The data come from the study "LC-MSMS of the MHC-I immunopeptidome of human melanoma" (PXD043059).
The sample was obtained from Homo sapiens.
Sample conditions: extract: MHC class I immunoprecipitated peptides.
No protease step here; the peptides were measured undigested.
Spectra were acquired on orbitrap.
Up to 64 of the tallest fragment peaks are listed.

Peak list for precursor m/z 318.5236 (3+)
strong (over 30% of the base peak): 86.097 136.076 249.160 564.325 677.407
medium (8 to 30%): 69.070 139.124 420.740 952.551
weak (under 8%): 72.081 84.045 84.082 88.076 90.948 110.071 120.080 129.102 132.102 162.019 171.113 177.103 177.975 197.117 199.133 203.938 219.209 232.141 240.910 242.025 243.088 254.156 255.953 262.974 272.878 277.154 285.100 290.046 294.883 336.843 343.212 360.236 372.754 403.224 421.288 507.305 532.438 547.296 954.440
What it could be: {"IYLGFKRG": "99%"}
Molecular formula: C46H72N12O10
Monoisotopic mass: 952.5494 Da
Precursor error: -0.5 ppm
Intensity explained: 79%
Cleavages seen: 6 of 7
Protein: Mitochondrial import receptor subunit TOM7 homolog (TOMM7, Q9P0U1)
Neutral mass: 952.549 Da
Order taken from the database: R7-G8
Fragment assignments: {"y2+": 232.141, "y3+": 360.236, "y4+": 507.305, "y4++": 254.156, "y5+": 564.325, "y6+": 677.407, "y7++": 420.740, "b2+": 277.154, "y3-NH3+": 343.212, "y5-NH3+": 547.296, "a2+": 249.160, "LG internal": 171.113, "K-NH3 immonium": 84.082, "L/I immonium": 86.097, "F immonium": 120.080, "Y immonium": 136.076}